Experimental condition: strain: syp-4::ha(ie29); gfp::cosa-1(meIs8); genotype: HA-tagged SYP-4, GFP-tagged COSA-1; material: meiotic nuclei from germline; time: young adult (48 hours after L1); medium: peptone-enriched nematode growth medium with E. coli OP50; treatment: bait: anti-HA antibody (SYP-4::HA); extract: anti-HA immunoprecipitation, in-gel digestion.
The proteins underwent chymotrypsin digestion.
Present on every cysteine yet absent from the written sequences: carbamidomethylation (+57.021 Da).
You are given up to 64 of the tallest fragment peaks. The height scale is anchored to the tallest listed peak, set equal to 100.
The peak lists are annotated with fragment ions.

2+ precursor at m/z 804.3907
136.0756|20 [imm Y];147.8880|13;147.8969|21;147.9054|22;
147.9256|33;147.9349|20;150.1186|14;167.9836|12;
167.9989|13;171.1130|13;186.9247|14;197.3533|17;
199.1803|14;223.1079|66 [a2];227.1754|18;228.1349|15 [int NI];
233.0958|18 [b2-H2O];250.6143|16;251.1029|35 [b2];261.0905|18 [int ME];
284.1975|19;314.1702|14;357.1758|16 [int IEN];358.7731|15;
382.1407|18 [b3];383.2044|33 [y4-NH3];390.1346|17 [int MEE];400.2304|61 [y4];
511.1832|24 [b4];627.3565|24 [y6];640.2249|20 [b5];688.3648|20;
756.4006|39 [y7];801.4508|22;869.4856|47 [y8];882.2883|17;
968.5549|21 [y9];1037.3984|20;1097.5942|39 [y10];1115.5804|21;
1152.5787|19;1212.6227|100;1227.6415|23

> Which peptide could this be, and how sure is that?
  SYMEEVIENIPGAR [99%]

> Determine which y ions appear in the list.
y4, y6, y7, y8, y9 and y10.